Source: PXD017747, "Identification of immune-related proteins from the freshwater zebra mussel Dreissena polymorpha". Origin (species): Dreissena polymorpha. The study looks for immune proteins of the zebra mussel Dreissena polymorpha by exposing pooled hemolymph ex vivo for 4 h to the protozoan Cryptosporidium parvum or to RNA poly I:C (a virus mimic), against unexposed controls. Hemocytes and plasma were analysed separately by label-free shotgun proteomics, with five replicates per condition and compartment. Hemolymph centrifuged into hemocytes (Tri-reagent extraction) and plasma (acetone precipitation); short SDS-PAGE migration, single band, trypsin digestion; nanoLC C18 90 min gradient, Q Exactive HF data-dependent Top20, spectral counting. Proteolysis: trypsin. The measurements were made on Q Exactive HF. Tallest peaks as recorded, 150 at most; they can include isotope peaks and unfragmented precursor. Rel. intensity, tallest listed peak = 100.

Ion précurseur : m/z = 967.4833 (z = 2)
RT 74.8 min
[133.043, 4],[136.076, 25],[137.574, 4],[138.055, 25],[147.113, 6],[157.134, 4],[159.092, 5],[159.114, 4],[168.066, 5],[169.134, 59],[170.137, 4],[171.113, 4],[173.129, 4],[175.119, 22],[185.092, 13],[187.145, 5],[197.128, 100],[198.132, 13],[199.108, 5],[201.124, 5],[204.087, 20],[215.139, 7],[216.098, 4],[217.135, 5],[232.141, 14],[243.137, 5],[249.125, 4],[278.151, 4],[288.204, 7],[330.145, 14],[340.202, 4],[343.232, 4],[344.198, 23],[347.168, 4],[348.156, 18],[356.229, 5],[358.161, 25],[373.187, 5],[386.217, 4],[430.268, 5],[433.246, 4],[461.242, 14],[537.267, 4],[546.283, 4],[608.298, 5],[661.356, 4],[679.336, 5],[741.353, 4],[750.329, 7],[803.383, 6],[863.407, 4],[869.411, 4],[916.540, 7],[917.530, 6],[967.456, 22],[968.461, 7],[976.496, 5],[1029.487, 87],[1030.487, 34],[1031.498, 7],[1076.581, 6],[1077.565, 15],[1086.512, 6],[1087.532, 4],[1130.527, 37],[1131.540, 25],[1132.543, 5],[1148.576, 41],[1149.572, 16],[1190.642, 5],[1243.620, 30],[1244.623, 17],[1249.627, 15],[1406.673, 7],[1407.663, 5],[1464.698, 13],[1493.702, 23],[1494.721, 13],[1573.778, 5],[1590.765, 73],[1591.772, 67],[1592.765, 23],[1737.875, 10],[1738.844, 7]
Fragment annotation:
175.119  y1 +R
288.204  y2 +L
546.283  y4 +EE
803.383  y6 +QE
1029.487  y8 +PE
1130.527  y9 +T
1243.620  y10 +L
1406.673  y11 +Y
1493.702  y12 +S
1590.765  y13 +P
869.411  y14^2+ +F
197.128  b2 +PV
344.198  b3 +F
169.134  a2
171.113  int TP-CO
185.092  int PS
187.145  int LT-CO
199.108  int TP
215.139  int LT
330.145  int PSY-H2O
348.156  int PSY
461.242  int PSYL
136.076  imm. Y
170.137  a2 iso1
198.132  b2 iso1
1030.487  y8 iso1
1031.498  y8 iso2
1131.540  y9 iso1
1132.543  y9 iso2
1244.623  y10 iso1
1591.772  y13 iso1
1592.765  y13 iso2
Likeliest peptide: PVFPSYLTPEQEEELR
Estimated confidence: confident
Competing matches: nothing close
Mods: none; Calculated monoisotopic mass: 1932.9469 Da; Error: +2.7 ppm; Matched intensity: 65%; Backbone bonds with an ion: 11 of 15; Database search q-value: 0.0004; Neutral mass: 1932.952 Da; Order not fixed by the main ion series: P1-V2, P9-E10, Q11-E12